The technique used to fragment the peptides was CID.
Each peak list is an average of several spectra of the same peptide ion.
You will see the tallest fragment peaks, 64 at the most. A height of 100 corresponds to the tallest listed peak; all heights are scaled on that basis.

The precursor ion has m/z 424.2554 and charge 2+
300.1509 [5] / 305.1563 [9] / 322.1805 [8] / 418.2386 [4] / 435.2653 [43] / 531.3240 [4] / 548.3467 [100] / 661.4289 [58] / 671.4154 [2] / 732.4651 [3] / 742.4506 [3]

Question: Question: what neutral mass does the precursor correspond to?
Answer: 846.496 Da, calculated as (m/z − 1.00728) × 2.

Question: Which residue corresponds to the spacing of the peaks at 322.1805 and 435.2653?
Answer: A residue mass of 113.0841, that of leucine or isoleucine (L/I), matches the observed gap of 113.0848.

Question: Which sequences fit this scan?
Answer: {"DALLLFR": "99%"}

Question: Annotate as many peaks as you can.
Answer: b3 300.1509 | y2-NH3 305.1563 | y2 322.1805 | y3-NH3 418.2386 | y3 435.2653 | y4-NH3 531.3240 | y4 548.3467 | y5 661.4289 | y6 732.4651

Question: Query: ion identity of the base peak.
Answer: For m/z 548.3467, the assignment is y4: the last 4 residues (LLFR), charge 1+.

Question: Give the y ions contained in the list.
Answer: y2, y3, y4, y5 and y6.